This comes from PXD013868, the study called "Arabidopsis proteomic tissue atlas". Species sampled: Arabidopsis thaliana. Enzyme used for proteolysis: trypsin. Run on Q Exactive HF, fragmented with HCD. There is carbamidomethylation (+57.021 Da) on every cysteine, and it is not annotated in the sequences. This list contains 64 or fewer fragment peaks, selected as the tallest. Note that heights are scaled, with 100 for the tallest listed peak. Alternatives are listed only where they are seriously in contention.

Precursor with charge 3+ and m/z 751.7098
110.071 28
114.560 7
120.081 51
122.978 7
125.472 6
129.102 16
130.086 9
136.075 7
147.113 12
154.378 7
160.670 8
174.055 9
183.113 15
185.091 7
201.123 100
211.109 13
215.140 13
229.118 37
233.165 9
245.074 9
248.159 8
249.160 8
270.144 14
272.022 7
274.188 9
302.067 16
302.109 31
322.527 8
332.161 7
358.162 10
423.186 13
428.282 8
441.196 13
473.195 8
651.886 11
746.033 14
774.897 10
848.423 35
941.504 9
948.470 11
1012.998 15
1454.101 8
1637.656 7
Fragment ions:
147.113 → y1+ +K
248.159 → y2+ +T
774.897 → y13++
848.423 → y14++ +F
948.470 → y16++ +TV
1012.998 → y17++ +E
229.118 → b2+ +EV
358.162 → b3+ +E
129.102 → y1-H2O+
130.086 → y1-NH3+
211.109 → b2-H2O+
441.196 → b4-H2O+
201.123 → a2+
746.033 → precursor-NH3+++
215.140 → internal-LT
110.071 → H immonium
120.081 → F immonium
Putative peptide: EVETVFHEFGHALQHMLTK
Probability correct: 90%
Chemical formula: C102H153N27O29S | Precursor mass error: +1.2 ppm | Explained intensity: 61% | Cleavages seen: 6 of 18 | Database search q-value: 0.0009 | Precursor neutral mass: 2252.108 Da | Stretches of unproven order: E1-V2, T4-V5, H7-L17